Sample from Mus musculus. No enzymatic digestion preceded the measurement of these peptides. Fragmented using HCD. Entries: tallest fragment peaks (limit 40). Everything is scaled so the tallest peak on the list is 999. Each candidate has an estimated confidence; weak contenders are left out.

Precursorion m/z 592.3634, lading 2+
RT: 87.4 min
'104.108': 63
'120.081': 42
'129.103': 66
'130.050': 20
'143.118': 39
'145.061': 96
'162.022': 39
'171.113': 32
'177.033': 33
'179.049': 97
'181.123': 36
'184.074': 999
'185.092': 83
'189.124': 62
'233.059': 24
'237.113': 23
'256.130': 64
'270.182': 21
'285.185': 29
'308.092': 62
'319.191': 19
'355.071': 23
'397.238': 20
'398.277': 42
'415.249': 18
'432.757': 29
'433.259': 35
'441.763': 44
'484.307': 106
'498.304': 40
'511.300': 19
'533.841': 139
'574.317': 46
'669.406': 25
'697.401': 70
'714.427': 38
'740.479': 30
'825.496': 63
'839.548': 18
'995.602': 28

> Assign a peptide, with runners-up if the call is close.
[Acetyl]-AAAVRSVKGLVA
Confidence in the match: 0.99

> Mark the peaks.
m/z 185.09: b2
m/z 697.40: b7
m/z 256.13: b3
m/z 825.50: b8
m/z 189.12: y2
m/z 441.76: b9++
m/z 498.30: b10++
m/z 171.11: y2-H2O
m/z 285.19: y6-NH3++
m/z 432.76: b9-H2O++
m/z 995.60: b10
m/z 669.41: a7
m/z 511.30: b5

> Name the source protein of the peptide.
3-hydroxyacyl-CoA dehydrogenase type-2 (Hsd17b10, O08756), residues 2 to 13.

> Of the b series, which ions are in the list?
b2, b3, b5, b7, b8, b9 and b10.